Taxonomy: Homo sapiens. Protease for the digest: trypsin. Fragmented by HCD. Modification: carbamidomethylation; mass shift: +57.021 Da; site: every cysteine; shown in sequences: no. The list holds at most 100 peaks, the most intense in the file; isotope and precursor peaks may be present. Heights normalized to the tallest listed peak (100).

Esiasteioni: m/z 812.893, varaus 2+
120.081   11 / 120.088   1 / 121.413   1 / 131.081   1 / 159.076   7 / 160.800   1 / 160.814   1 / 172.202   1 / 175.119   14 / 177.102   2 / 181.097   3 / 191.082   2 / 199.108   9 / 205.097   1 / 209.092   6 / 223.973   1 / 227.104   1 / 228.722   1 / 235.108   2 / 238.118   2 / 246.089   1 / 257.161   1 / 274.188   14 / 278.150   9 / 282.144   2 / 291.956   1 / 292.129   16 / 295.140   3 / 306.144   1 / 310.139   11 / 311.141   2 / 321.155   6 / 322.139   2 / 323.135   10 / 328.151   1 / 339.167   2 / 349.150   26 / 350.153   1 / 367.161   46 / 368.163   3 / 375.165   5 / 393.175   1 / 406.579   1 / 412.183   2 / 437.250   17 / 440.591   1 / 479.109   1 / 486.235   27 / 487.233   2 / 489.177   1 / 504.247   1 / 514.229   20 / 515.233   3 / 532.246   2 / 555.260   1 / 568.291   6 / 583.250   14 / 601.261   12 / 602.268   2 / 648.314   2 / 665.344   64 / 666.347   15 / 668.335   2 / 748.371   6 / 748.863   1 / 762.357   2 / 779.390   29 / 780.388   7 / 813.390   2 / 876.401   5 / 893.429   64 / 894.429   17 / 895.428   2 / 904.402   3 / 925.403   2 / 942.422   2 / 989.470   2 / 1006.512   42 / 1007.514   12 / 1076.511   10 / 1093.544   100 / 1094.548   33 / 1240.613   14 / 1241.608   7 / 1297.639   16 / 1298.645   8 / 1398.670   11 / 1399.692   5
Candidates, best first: {"EPTGFSLNNPMYVR": "99%"}
Formula: C72H109N19O22S
Monoisotopic mass: 1623.7715 Da
Explained intensity: 82%
Bond coverage: 13 of 13
Protein: Stabilizer of axonemal microtubules 4 (SAXO4, Q7Z5V6)
Taxon: Homo sapiens
Order not fixed by the main ion series: none
Fragment ions:
120.081: imm. F
131.081: int. TG-28
159.076: int. TG
175.119: y1
177.102: int. GF-28
199.108: a2
205.097: int. GF
209.092: b2-18
227.104: b2
235.108: int. FS
257.161: y2-17
274.188: y2
292.129: int. GFS
306.144: int. TGF
310.139: b3-18
311.141: b3-18+i
328.151: b3
367.161: b4-18
368.163: b4-18+i
393.175: int. TGFS
437.250: y3
504.247: a5
514.229: b5-18
515.233: b5-18+i
532.246: b5
568.291: y4
601.261: b6-18
602.268: b6-18+i
648.314: y5-17
665.344: y5
666.347: y5+i
748.371: y13(2+)
762.357: y6-17
779.390: y6
780.388: y6+i
876.401: y7-17
893.429: y7
894.429: y7+i
895.428: y7+2i
942.422: b9-18
1006.512: y8
1007.514: y8+i
1076.511: y9-17
1093.544: y9
1094.548: y9+i
1240.613: y10
1241.608: y10+i
1297.639: y11
1298.645: y11+i
1398.670: y12